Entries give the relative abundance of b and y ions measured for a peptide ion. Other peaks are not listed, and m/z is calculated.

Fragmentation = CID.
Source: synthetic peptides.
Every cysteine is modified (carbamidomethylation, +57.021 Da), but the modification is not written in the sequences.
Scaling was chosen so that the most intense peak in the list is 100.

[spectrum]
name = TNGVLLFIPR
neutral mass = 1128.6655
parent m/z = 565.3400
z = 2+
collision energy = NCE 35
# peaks
175.119 3 "y1" / 216.098 8 "b2" /
272.172 38 "y2" / 273.119 14 "b3" /
323.208 1 "y5++" / 372.188 22 "b4" /
379.750 1 "y6++" / 385.256 47 "y3" /
429.284 2 "y7++" / 457.795 4 "y8++" /
485.272 15 "b5" / 514.816 2 "y9++" /
532.324 72 "y4" / 598.356 18 "b6" /
645.408 58 "y5" / 745.424 17 "b7" /
758.492 100 "y6" / 857.561 7 "y7" /
858.508 26 "b8" / 914.582 26 "y8" /
955.561 1 "b9" / 1028.625 1 "y9"

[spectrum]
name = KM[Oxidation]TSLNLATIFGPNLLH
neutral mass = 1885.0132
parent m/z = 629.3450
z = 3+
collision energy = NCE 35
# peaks
189.096 1 "b3++" / 269.161 2 "y2" /
276.138 1 "b2" / 289.154 1 "b5++" /
297.174 3 "y5++" / 346.176 1 "b6++" /
377.185 1 "b3" / 382.245 2 "y3" /
399.219 9 "y7++" / 402.718 4 "b7++" /
438.236 5 "b8++" / 455.761 5 "y8++" /
464.217 1 "b4" / 488.760 12 "b9++" /
496.288 2 "y4" / 506.285 7 "y9++" /
541.803 1 "y10++" / 545.302 30 "b10++" /
577.301 2 "b5" / 593.341 45 "y5" /
598.345 5 "y11++" / 618.836 46 "b11++" /
647.347 32 "b12++" / 650.362 78 "y6" /
655.367 1 "y12++" / 691.344 4 "b6" /
711.909 1 "y13++" / 752.895 2 "b14++" /
755.425 2 "y14++" / 797.430 100 "y7" /
804.428 4 "b7" / 809.437 5 "b15++" /
865.979 5 "b16++" / 875.466 5 "b8" /
879.466 2 "y16++" / 910.515 4 "y8" /
976.513 5 "b9" / 1011.562 5 "y9" /
1082.599 1 "y10" / 1089.597 5 "b10" /
1236.666 1 "b11" / 1293.687 1 "b12" /
1390.740 1 "b13"

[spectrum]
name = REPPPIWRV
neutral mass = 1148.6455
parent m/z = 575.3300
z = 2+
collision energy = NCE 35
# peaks
274.187 1 "y2" / 286.151 51 "b2" /
287.179 4 "y4++" / 289.158 1 "b5++" /
335.705 2 "y5++" / 383.204 5 "b3" /
384.232 7 "y6++" / 432.758 14 "y7++" /
438.740 3 "b7++" / 460.267 3 "y3" /
480.257 4 "b4" / 497.279 1 "y8++" /
516.791 58 "b8++" / 670.404 5 "y5" /
690.393 34 "b6" / 767.456 5 "y6" /
864.509 100 "y7" / 876.473 12 "b7" /
993.552 13 "y8" / 1032.574 1 "b8"

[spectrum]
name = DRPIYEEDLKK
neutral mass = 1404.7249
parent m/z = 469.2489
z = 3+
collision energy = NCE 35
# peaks
136.571 10 "b2++" / 138.108 1 "y2++" /
147.113 6 "y1" / 185.098 1 "b3++" /
194.650 1 "y3++" / 241.640 3 "b4++" /
252.163 6 "y4++" / 272.135 8 "b2" /
275.208 6 "y2" / 323.171 7 "b5++" /
369.188 3 "b3" / 387.693 8 "b6++" /
388.292 24 "y3" / 452.214 6 "b7++" /
462.737 1 "y7++" / 482.272 100 "b4" /
503.319 34 "y4" / 509.727 2 "b8++" /
519.279 2 "y8++" / 566.269 4 "b9++" /
567.806 6 "y9++" / 630.317 3 "b10++" /
632.361 59 "y5" / 645.336 52 "b5" /
761.404 39 "y6" / 774.378 27 "b6" /
903.421 4 "b7" / 924.467 6 "y7" /
1018.448 7 "b8" / 1037.551 1 "y8" /
1131.532 8 "b9" / 1134.604 1 "y9"